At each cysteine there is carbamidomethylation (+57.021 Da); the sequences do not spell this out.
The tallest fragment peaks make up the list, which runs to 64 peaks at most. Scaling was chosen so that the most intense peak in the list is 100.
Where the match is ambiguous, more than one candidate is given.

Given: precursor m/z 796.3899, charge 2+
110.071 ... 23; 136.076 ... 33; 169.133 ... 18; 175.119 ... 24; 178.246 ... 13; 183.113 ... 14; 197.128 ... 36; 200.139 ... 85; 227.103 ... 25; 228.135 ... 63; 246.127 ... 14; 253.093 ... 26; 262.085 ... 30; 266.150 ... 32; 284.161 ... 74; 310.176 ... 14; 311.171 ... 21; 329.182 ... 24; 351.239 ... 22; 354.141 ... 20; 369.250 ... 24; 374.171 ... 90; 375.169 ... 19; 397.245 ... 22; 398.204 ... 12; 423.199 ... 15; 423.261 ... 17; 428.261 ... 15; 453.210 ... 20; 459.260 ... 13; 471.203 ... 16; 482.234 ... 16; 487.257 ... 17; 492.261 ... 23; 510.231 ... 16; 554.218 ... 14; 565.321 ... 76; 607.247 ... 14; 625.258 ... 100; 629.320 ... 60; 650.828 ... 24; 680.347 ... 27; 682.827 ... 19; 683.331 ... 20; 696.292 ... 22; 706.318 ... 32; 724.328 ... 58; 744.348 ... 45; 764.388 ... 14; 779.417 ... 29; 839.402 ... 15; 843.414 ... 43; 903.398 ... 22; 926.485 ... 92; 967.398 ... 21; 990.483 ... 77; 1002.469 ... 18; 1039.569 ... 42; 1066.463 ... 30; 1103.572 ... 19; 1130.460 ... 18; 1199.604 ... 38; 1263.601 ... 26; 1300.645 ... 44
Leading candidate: NLTCIFVDHGM[+15.9949]LR (prob. 99%)
Molecular formula: C68H110N20O20S2; Mass error: +0.4 ppm; Share of listed intensity explained: 50%; Source protein: GMP synthase [glutamine-hydrolyzing] (guaA, A0A2D3LLC2); Location: 239-251; Species: Prevotella intermedia; Order not shown by the fragments: N1-L2, G10-L12
Identified fragments:
175.119,y1
492.261,y4
629.320,y5
744.348,y6
843.414,y7
990.483,y8
1103.572,y9
1263.601,y10
682.827,y11++
228.135,b2
329.182,b3
428.261,y4-CH4SO
565.321,y5-CH4SO
680.347,y6-CH4SO
779.417,y7-CH4SO
926.485,y8-CH4SO
1039.569,y9-CH4SO
1199.604,y10-CH4SO
1300.645,y11-CH4SO
650.828,y11-CH4SO++
311.171,b3-H2O
471.203,b4-H2O
200.139,a2
764.388,precursor-CH4SO++
375.169,int LTC
110.071,imm. H
683.331,y11++ isotope

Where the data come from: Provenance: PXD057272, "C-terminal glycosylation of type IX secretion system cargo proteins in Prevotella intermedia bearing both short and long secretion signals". In terms of species, the sample is from Prevotella intermedia ATCC 25611 = DSM 20706. The sample: strain: ATCC 25611; medium: brain-heart infusion and tryptic soy broth with hemin, vitamin K and cysteine; time: 24 h growth. Peptides were generated by digestion with trypsin. Recorded on Orbitrap Fusion Lumos.